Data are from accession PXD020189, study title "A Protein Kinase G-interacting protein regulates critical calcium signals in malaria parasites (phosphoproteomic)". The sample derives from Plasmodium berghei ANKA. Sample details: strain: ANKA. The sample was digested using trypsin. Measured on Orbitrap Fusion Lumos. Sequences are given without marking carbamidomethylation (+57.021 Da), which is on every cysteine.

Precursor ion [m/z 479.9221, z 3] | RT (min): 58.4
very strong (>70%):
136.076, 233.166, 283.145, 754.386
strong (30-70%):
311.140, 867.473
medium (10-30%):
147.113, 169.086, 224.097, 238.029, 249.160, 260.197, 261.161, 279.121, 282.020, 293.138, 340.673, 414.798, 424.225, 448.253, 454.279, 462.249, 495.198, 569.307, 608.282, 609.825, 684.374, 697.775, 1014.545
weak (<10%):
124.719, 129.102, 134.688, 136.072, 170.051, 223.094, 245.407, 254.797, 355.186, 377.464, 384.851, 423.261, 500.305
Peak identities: a(2) = 233.166, imm(Y) = 136.076, int. YF-CO = 283.145, y(7) = 754.386, y(8) = 867.473, int. YF = 311.140, y(4) = 454.279, y(1) = 147.113, b(2) = 261.161, y(5) = 569.307, y(9) = 1014.545, b(3) = 424.225, y(6)-NH3++ = 340.673, b(5) = 684.374, y(2) = 260.197, y(1)-H2O = 129.102
Top hit: FIYFIGQDGHIK - 0.99
Mods: none
Molecular formula: C70H100N16O17
Explained intensity: 66%
From protein: WD repeat-containing protein 65, putative (PBANKA_1035700, A0A509AL87)
Position in protein: 368-379
Taxon: Plasmodium berghei
Precursor neutral mass: 1436.744 Da
Stretches of unproven order: F1-I2, G6-Q7, G9-H10